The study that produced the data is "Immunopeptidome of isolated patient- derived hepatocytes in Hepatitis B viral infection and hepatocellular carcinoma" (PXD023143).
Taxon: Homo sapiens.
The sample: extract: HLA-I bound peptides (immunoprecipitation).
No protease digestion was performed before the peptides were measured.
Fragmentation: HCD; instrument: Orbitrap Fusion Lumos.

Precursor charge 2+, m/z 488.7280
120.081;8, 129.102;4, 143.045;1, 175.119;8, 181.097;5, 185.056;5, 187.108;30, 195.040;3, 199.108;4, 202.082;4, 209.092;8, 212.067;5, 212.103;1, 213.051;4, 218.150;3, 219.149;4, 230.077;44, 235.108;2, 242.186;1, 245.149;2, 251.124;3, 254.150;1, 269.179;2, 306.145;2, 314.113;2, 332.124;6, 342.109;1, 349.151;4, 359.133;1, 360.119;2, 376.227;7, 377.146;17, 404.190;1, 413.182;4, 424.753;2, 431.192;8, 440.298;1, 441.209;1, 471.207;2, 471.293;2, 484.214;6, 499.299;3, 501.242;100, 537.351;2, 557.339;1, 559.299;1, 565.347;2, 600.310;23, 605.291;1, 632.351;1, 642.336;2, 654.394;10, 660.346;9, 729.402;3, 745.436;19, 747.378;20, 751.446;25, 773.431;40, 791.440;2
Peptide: DNFVPNDR
Probability correct: 0.99
Monoisotopic mass: 975.4410 Da
Precursor error: +0.4 ppm
Bond coverage: 5 of 7
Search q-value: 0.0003
Species: Homo sapiens
Neutral mass: 975.441 Da
Stretches of unproven order: D1-N2, N6-D7
Peaks accounted for:
* 501.242 = y4
* 230.077 = b2
* 600.310 = y5
* 747.378 = y6
* 377.146 = b3
* 175.119 = y1
* 120.081 = imm F
* 484.214 = y4-NH3
* 212.067 = b2-H2O
* 213.051 = b2-NH3
* 202.082 = a2
* 349.151 = a3
* 251.124 = y4^2
* 360.119 = b3-NH3
* 404.190 = y3
* 359.133 = b3-H2O
* 212.103 = internal-PN